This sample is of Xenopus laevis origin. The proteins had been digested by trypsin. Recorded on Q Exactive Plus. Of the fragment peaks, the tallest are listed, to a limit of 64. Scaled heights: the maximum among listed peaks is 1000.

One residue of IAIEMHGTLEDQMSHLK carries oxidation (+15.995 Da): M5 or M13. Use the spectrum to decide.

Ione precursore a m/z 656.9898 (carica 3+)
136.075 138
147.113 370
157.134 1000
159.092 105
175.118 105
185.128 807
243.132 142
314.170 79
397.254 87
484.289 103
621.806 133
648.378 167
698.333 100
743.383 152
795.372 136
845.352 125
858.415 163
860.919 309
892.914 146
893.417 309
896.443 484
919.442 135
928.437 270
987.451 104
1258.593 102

With the modification on M5 there is a fit to y6 at 743.383, y7 at 858.415 and y8 at 987.451; with it on M13 there is not. The modified residue is M5: IAIEM[Oxidation]HGTLEDQMSHLK.

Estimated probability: 99%
What each peak is: 147.113 [y1], 397.254 [y3], 484.289 [y4], 743.383 [y6], 858.415 [y7], 987.451 [y8], 1258.593 [y11], 698.333 [y12++], 892.914 [y15++], 928.437 [y16++], 185.128 [b2], 860.919 [y15-CH4SO++], 919.442 [y16-H2O++], 157.134 [a2], 243.132 [internal-IE], 314.170 [internal-AIE], 893.417 [y15++ iso1]